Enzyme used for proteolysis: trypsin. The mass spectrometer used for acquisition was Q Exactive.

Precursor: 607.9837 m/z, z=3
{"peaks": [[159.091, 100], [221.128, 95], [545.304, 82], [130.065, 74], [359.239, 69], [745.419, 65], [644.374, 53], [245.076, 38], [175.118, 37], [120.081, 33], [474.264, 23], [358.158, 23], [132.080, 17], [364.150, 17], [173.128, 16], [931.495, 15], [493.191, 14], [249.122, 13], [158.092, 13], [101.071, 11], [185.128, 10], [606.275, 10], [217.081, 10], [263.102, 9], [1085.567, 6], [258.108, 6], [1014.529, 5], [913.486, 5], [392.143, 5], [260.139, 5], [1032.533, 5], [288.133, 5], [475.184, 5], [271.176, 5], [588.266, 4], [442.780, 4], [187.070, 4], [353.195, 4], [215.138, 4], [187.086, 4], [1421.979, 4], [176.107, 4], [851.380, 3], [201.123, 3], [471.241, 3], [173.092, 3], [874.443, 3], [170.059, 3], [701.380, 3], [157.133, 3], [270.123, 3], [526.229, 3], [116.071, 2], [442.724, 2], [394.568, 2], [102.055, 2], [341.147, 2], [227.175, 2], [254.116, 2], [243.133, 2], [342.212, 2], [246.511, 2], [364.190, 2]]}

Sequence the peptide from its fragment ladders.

Precursor neutral mass is 1820.929 Da (m/z 607.9837, charge state 3+).

y series, C-terminal residue first, counted from water plus a proton (19.018):
y1 175.118: +156.100 = R
y3 359.239: +184.121 = perhaps A + L/I (order unknown)
y4 474.264: +115.025 = D
y5 545.304: +71.040 = A
y6 644.374: +99.070 = V
y7 745.419: +101.045 = T
y8 931.495: +186.076 = W
y9 1032.533: +101.038 = T
End of the y ladder to MH+: 789.40 = residues not identified by this step

From a start of one proton (1.007), the b ions read from the N-terminal end:
b2 249.122: +248.115 = perhaps F + T (order unknown)
b3 364.150: +115.028 = D
b4 493.191: +129.041 = E
b5 606.275: +113.084 = L/I

Between the cleavages of b 606.275 and y 1032.533, by the precursor mass: 184.14 = perhaps A + L/I (order unknown)

What the steps support is [248.115]DEL[184.14]TWTVAD[184.121]R; they leave the rest open. Any L could be I.

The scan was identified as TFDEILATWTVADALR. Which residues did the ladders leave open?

TF weighs 248.116, for the gap of 248.115.
LA weighs 184.121, for the gap of 184.14.
AL weighs 184.121, for the gap of 184.121.
Peptide mass: 1820.931 Da (calculated).

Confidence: very high
Explained peaks:
- 102.055: Imm-E
- 120.081: Imm-F
- 157.133: LA-28 internal
- 158.092: y1-17
- 159.091: Imm-W
- 173.092: AT internal
- 173.128: TV-28 internal
- 175.118: y1
- 185.128: LA internal
- 187.070: AD internal
- 201.123: TV internal
- 215.138: EI-28 internal
- 217.081: DE-28 internal
- 221.128: a2
- 227.175: IL internal
- 243.133: EI internal
- 245.076: DE internal
- 249.122: b2
- 258.108: ADA internal
- 260.139: TW-28 internal
- 263.102: FD internal
- 270.123: TW-18 internal
- 271.176: y2-17
- 288.133: TW internal
- 342.212: y3-17
- 358.158: DEI internal
- 359.239: y3
- 364.150: b3
- 392.143: FDE internal
- 471.241: DEIL internal
- 474.264: y4
- 475.184: b4-18
- 493.191: b4
- 545.304: y5
- 588.266: b5-18
- 606.275: b5
- 644.374: y6
- 745.419: y7
- 913.486: y8-18
- 931.495: y8
- 1014.529: y9-18
- 1032.533: y9
- 1085.567: y10-18